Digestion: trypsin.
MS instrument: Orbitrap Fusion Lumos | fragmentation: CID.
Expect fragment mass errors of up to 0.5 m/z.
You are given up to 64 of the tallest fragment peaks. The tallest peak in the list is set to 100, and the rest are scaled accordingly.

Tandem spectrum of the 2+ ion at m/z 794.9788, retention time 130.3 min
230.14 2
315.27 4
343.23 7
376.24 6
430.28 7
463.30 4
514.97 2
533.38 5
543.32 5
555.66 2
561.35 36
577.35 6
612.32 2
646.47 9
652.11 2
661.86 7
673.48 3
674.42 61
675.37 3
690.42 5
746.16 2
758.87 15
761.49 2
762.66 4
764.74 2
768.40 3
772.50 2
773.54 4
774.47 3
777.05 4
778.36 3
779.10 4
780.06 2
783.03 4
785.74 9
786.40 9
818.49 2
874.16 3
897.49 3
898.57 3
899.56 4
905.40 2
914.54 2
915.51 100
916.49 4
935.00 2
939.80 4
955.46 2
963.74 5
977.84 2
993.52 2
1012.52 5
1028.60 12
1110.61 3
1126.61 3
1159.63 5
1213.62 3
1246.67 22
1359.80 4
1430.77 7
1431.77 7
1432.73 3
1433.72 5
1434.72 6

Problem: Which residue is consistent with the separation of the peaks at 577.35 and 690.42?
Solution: The residue mass of leucine or isoleucine (L/I) is 113.08, which matches the gap of 113.07.

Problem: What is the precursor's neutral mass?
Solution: 1587.943 Da = 2 × (m/z − 1.00728).

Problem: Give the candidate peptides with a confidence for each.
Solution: [+229.1629]-ISMIPQLNSK[+229.1629]
P(correct): 0.99
Close rivals: none close

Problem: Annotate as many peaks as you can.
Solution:
ion	m/z
a1+	315.27
b1+	343.23
y1+	376.24
b2+	430.28
y2+	463.30
y7++	514.97
a3+	533.38
b3-H2O+	543.32
b3+	561.35
y3+	577.35
a4+	646.47
y4-NH3+	673.48
b4+	674.42
b4+ isotope	675.37
y4+	690.42
parent-H2O++	785.74
y5+	818.49
y6-H2O+	897.49
b6+	899.56
y6+	915.51
y6+ isotope	916.49
b7+	1012.52
y7+	1028.60
b8+	1126.61
y8+	1159.63
b9+	1213.62
y9+	1246.67

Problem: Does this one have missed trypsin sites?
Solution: None.

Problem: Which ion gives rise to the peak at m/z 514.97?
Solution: Peak at m/z 514.97, assigned y7++: the last 7 residues (IPQLNSK), charge 2+.

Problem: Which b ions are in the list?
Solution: b1, b2, b3, b4, b6, b7, b8 and b9.

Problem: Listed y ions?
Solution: y1, y2, y3, y4, y5, y6, y7, y8 and y9.